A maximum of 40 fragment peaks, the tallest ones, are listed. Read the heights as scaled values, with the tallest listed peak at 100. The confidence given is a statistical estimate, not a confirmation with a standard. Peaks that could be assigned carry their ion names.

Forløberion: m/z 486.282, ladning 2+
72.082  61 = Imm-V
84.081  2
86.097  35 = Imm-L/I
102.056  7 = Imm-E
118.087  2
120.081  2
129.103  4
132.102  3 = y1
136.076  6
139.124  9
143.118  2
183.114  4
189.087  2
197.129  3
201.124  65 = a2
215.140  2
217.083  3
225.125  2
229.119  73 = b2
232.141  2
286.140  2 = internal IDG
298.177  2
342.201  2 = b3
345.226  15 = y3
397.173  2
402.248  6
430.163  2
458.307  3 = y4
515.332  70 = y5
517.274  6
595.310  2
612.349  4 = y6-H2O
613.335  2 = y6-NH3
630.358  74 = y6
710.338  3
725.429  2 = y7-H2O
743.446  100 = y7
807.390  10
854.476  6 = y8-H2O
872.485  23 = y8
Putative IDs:
1. VEIDGIGRI: 99%
Elemental formula: C42H74N12O14
Calculated monoisotopic mass: 970.5447 Da
Bonds covered: 7 of 8
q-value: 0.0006
From protein: Zinc finger C3H1 domain-containing protein (ZFC3H1, O60293)
Residues: 811-819
Taxon: Homo sapiens
Observed mass: 970.549 Da
Order not shown by the fragments: G7-R8

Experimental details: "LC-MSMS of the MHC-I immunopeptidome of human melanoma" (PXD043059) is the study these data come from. This one is from Homo sapiens. Sample details: extract: MHC class I immunoprecipitated peptides. The peptides under study were measured in the absence of a protease digestion step. Instrument = orbitrap.